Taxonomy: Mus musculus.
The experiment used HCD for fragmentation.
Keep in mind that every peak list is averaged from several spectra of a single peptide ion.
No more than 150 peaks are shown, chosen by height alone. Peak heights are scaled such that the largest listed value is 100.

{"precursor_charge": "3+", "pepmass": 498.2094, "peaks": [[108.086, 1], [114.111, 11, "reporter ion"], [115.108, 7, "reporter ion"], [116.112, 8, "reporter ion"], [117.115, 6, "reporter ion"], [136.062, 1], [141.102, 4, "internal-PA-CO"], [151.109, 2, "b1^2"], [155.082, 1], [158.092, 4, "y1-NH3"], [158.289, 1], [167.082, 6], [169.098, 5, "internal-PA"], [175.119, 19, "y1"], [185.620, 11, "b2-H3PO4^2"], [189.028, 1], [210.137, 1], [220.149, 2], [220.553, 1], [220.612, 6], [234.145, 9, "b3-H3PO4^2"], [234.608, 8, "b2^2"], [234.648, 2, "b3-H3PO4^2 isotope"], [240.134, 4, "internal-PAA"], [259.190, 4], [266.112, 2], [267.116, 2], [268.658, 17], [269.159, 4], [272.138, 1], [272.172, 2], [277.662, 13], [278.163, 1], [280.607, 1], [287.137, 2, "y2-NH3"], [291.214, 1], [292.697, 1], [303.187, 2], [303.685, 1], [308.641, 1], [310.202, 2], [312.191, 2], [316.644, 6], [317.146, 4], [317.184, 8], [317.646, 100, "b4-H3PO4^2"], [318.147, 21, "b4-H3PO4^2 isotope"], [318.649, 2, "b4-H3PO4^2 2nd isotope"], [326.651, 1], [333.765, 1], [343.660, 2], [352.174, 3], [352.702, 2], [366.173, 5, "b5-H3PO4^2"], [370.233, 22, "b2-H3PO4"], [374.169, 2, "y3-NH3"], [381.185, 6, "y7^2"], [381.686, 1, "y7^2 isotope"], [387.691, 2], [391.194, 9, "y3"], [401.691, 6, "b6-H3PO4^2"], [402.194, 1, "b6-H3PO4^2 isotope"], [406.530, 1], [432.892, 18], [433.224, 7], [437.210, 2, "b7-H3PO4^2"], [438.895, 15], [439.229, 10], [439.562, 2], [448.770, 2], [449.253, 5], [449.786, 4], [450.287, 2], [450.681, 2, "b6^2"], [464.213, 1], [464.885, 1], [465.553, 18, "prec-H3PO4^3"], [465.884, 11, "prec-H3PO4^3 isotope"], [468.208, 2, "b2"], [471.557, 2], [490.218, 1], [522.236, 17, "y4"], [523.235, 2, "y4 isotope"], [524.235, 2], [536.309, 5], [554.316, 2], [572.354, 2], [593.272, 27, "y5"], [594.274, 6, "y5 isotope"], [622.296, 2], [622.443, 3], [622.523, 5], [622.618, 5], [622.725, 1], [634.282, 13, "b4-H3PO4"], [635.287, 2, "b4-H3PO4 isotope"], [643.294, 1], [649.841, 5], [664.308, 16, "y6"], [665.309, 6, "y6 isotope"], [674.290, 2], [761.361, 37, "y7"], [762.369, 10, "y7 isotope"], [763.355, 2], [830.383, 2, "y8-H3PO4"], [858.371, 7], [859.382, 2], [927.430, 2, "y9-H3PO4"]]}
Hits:
1. (+144.10)-RS(+79.97)PS(+79.97)PAAMSER [99%]
Theoretical neutral mass: 1491.6064 Da; Bonds covered: 8 of 10